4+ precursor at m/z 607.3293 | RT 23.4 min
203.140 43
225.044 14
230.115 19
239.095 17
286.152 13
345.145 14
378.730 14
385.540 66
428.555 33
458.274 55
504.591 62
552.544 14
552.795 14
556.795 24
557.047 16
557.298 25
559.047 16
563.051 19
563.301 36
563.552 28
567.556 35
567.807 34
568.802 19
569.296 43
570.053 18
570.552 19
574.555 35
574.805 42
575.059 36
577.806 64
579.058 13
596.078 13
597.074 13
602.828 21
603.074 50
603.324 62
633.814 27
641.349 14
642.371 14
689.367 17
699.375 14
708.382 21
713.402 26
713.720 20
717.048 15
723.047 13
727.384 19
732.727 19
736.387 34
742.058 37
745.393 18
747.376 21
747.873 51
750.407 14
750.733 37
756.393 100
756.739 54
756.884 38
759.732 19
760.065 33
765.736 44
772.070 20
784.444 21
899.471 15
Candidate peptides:
1. ERERQRLADELDAARKQTGAL (0.90)
PTMs: none; Elemental formula: C99H172N36O35; Monoisotopic mass: 2425.2786 Da; Taxon: Nitrospira moscoviensis; Precursor neutral mass: 2425.288 Da; Stretches of unproven order: E1-R2, E3-D9, L11-D12, A13-Q17
Fragment assignments:
y2: 203.14
int. QT: 230.12
b2: 286.15
b9(3+): 385.54
b10(3+): 428.56
y9(2+): 458.27
b12(3+): 504.59
b9-H2O(2+): 568.80
b9-NH3(2+): 569.30
b9(2+): 577.81
prec-H2O(4+): 602.83
prec-NH3(4+): 603.07
prec-NH3(4+) iso1: 603.32
b10-NH3(2+): 633.81
b17(3+): 689.37
b18(3+): 723.05
b19(3+): 742.06
b12-H2O(2+): 747.38
b12-NH3(2+): 747.87
b20(3+): 765.74

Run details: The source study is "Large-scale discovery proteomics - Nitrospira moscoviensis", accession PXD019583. organism=Nitrospira moscoviensis. Sample conditions: strain: M-1; genome: NZ_CP011801.1; material: cells; medium: NOB mineral salts medium with nitrite; setting: membrane bioreactor, steady state; extract: membrane protein fraction (DDM solubilised). enzyme=chymotrypsin. Which instrument? Q Exactive.